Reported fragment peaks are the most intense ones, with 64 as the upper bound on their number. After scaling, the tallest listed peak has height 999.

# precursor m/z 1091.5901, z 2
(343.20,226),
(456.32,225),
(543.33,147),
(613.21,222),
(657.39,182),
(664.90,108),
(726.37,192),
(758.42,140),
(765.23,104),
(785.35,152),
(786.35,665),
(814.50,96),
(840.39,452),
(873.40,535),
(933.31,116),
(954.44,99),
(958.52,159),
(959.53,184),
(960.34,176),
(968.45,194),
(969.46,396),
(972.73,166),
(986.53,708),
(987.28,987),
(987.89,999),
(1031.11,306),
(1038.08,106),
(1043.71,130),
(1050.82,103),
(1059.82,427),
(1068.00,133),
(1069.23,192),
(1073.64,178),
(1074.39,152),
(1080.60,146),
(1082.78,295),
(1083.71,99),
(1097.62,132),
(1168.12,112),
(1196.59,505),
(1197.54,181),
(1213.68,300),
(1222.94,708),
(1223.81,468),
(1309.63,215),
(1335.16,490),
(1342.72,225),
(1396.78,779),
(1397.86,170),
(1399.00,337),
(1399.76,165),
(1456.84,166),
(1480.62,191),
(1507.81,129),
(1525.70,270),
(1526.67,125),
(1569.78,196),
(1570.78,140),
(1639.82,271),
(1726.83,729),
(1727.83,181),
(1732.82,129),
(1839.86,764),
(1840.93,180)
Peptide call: (tmt)-ILSNESLVQENLYFQR
Confidence: 99%
Modifications: a TMT 6/10/11-plex tag on the N-terminus
Formula: C95[13C]4H157N24[15N]O30
Bond coverage: 13 of 15
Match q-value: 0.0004
Organism: Homo sapiens
Annotated peaks:
* 343.20 = b1
* 456.32 = b2
* 543.33 = b3
* 613.21 = y4
* 657.39 = b4
* 726.37 = y5
* 758.42 = a5
* 786.35 = b5
* 840.39 = y6
* 873.40 = b6
* 958.52 = a7
* 968.45 = b7-H2O
* 969.46 = y7
* 986.53 = b7
* 1082.78 = parent-H2O++
* 1097.62 = y8
* 1196.59 = y9
* 1197.54 = y9 isotope
* 1213.68 = b9
* 1309.63 = y10
* 1342.72 = b10
* 1396.78 = y11
* 1397.86 = y11 isotope
* 1456.84 = b11
* 1507.81 = y12-H2O
* 1525.70 = y12
* 1526.67 = y12 isotope
* 1569.78 = b12
* 1570.78 = b12 isotope
* 1639.82 = y13
* 1726.83 = y14
* 1727.83 = y14 isotope
* 1732.82 = b13
* 1839.86 = y15
* 1840.93 = y15 isotope

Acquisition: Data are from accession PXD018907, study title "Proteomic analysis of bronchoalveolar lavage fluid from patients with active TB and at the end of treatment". Taxon: Homo sapiens. Recorded for this sample: material: bronchoalveolar lavage fluid supernatant; mixed groups: active TB pretreatment and end of treatment in one TMT set; extract: albumin and IgG depleted, C18 StageTip fractionated peptides; fraction: fraction 6. Digest: trypsin. Tandem mass spectra were obtained on Orbitrap Fusion Lumos by means of CID fragmentation. MS2 resolution: low (0.5 m/z tolerance).